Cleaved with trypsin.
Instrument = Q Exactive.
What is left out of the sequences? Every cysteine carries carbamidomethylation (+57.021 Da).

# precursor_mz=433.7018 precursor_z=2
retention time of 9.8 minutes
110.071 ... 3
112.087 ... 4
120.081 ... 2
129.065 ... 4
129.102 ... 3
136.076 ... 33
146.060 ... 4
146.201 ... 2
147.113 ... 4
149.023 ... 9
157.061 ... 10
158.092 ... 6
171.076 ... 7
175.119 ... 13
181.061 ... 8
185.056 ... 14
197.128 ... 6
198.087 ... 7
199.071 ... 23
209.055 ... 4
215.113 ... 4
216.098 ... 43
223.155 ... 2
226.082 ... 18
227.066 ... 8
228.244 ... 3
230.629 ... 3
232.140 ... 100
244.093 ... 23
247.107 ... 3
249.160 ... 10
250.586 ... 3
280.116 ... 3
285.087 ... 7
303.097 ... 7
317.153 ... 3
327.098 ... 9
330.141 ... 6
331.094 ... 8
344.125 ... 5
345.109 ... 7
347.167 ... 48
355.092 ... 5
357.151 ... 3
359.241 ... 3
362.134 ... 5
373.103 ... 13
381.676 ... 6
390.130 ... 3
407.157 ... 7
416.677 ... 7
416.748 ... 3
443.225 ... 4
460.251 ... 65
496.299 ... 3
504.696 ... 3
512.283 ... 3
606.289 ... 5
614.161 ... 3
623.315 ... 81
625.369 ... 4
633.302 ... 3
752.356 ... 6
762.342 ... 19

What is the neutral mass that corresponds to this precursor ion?
Result 865.389 Da; calc: (m/z − 1.00728) × 2.

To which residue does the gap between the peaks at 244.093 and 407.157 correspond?
Subtraction gives 163.064, which matches the residue mass of tyrosine (Y) (163.063).

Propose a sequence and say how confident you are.
NEYLDGR
Probability correct: 0.99

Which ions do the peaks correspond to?
112.087 = imm R-NH3; 136.076 = imm Y; 158.092 = y1-NH3; 175.119 = y1; 215.113 = y2-NH3; 216.098 = a2; 226.082 = b2-H2O; 227.066 = b2-NH3; 230.629 = y4²⁺; 232.140 = y2; 244.093 = b2; 330.141 = y3-NH3; 347.167 = y3; 390.130 = b3-NH3; 407.157 = b3; 443.225 = y4-NH3; 460.251 = y4; 606.289 = y5-NH3; 623.315 = y5; 752.356 = y6